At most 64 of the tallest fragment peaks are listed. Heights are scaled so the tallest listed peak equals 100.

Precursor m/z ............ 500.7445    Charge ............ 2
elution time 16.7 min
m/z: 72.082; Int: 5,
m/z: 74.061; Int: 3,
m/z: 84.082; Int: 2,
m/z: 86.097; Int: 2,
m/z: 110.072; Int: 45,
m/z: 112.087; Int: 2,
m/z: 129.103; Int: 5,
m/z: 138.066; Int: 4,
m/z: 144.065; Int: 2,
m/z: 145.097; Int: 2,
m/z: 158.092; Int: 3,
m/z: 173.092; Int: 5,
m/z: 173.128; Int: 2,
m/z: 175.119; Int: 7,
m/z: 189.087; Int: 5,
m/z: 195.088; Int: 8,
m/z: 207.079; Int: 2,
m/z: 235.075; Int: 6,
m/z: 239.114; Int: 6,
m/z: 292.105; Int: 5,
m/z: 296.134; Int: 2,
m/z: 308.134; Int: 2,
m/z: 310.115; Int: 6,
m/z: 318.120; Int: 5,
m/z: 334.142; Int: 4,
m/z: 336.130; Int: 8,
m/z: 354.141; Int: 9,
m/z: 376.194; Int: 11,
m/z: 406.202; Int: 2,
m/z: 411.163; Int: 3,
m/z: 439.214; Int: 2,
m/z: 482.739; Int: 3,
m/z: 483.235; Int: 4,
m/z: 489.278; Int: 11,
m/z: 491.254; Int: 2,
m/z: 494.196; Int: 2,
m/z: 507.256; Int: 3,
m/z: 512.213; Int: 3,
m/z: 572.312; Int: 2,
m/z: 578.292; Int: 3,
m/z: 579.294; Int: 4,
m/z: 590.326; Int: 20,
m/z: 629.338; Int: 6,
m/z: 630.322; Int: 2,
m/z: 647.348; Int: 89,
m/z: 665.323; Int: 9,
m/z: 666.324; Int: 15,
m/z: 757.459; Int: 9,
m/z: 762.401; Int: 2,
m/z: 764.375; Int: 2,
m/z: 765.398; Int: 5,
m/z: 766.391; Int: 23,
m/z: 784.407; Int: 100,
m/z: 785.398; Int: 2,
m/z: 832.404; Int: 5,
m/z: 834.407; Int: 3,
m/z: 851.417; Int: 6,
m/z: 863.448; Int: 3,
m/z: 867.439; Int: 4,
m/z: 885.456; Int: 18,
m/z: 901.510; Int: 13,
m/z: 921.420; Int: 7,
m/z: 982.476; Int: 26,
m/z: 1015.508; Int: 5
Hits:
1. DTHGTLGSGR, probability 99%
Mods: none
Precursor mass error: +1.1 ppm
Bonds covered: 7 of 9
Source protein: MAP/microtubule affinity-regulating kinase 4 (MARK4, Q96L34)
Observed mass: 999.474 Da
Residues the ladder does not order: G7-G9
Interpreted peaks: y1+ +R 175.119, y4+ +GSG 376.194, y5+ +L 489.278, y6+ +T 590.326, y7+ +G 647.348, y8+ +H 784.407, y9+ +T 885.456, b3+ +DTH 354.141, b4+ +G 411.163, b5+ +T 512.213, y1-NH3+ 158.092, y6-H2O+ 572.312, y7-H2O+ 629.338, y7-NH3+ 630.322, y8-H2O+ 766.391, y9-H2O+ 867.439, b3-H2O+ 336.130, b5-H2O+ 494.196, a2+ 189.087, int HG 195.088, int TH 239.114, int THG 296.134, immonium T 74.061, immonium L/I 86.097, immonium H 110.072, immonium R-NH3 112.087

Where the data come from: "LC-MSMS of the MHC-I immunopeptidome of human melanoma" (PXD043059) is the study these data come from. Derived from Homo sapiens. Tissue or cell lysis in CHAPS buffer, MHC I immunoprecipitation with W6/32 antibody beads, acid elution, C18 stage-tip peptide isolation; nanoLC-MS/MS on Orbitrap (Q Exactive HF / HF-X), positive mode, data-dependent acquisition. Sample details: extract: MHC class I immunoprecipitated peptides. The peptides were not produced by a protease digestion step.